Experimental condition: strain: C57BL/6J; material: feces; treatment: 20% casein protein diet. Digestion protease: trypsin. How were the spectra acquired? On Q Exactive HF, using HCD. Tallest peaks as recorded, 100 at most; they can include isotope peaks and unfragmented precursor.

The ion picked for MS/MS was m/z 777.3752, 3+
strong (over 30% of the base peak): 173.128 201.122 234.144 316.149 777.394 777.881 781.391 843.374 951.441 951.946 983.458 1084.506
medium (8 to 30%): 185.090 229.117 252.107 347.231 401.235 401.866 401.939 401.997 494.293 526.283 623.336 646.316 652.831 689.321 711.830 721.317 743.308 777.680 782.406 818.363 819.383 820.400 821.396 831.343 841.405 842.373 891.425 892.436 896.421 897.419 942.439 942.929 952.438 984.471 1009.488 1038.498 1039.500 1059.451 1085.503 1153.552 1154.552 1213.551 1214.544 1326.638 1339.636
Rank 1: SIDLPPSMYLETSDGTEFISK
Estimated probability: 0.99
Mods: none
Molecular formula: C103H160N22O37S
Matched intensity: 54%
Backbone bonds with an ion: 14 of 20
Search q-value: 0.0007
Precursor neutral mass: 2329.104 Da
Ion assignments: 234.14 y2, 347.23 y3, 494.29 y4, 896.42 y8, 983.46 y9, 1084.51 y10, 1213.55 y11, 1326.64 y12, 951.44 y17 2+, 201.12 b2, 316.15 b3, 526.28 b5, 623.34 b6, 841.41 b8, 942.44 y17-H2O 2+, 942.93 y17-NH3 2+, 173.13 a2, 185.09 internal-PS, 229.12 internal-ID, 721.32 internal-PSMYLE, 897.42 y8 isotope, 951.95 y17 2+ isotope, 1085.50 y10 isotope, 1214.54 y11 isotope